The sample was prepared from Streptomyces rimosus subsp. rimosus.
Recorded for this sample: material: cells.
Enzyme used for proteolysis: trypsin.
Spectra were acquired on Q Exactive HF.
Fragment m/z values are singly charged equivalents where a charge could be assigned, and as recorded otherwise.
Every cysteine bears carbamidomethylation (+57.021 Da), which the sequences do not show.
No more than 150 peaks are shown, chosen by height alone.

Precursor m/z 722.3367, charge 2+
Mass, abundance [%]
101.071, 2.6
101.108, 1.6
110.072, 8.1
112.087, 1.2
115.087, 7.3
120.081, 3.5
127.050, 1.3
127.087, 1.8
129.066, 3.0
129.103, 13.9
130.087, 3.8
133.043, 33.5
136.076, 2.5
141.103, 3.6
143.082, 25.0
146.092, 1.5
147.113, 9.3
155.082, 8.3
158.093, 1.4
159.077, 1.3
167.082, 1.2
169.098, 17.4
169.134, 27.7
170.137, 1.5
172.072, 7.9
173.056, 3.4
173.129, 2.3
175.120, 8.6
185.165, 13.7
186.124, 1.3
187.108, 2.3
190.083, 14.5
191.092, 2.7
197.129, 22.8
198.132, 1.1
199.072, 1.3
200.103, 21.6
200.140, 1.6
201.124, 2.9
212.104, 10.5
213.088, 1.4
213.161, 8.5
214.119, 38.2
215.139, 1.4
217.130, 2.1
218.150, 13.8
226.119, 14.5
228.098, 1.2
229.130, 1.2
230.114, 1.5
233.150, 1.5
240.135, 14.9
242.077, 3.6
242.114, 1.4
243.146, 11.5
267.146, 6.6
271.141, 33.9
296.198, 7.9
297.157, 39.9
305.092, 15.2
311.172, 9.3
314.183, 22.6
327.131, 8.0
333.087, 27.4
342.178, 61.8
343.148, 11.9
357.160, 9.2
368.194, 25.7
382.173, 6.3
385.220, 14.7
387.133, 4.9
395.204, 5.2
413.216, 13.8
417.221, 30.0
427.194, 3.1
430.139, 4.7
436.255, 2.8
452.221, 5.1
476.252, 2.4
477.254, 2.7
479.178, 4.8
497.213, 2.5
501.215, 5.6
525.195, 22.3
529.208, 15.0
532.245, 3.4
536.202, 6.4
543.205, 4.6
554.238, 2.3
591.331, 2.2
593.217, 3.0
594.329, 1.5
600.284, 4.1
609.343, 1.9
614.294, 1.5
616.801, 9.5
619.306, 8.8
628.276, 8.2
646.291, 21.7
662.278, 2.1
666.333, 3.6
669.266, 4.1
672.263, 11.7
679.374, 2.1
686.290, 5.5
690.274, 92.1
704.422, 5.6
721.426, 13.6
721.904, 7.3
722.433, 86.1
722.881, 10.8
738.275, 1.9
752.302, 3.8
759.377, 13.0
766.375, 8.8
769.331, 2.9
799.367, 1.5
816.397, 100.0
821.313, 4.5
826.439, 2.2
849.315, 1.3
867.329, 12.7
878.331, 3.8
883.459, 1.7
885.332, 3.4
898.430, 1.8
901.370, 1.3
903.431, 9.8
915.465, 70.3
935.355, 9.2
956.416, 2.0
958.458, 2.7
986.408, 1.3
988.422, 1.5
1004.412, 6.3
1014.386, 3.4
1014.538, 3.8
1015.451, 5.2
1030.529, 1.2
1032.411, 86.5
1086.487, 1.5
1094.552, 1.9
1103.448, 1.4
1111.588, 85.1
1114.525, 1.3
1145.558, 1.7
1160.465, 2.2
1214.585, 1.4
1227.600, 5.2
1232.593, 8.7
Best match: N[+0.9840]GCPVVGINDGGGAR
Reliability: 99%
Modifications: deamidation on N1
Calculated monoisotopic mass: 1442.6572 Da
Precursor mass error: +1.1 ppm
Explained intensity: 29%
Cleavages seen: 10 of 14
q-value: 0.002
Measured neutral mass: 1442.659 Da
Order not shown by the fragments: N1-G2, G11-A14
Ion assignments: 112.087 imm. R-NH3, 133.043 imm. C(cam), 158.093 y1-NH3, 172.072 internal GGG, 173.056 b2, 175.120 y1, 229.130 y2-NH3, 296.198 internal PVV, 305.092 a3, 333.087 b3, 357.160 internal CPV, 417.221 y5, 430.139 b4, 501.215 a5, 529.208 b5, 532.245 y6, 600.284 a6, 628.276 b6, 646.291 y7, 759.377 y8, 799.367 y9-NH3, 816.397 y9, 915.465 y10, 1014.538 y11, 1094.552 y12-NH3, 1111.588 y12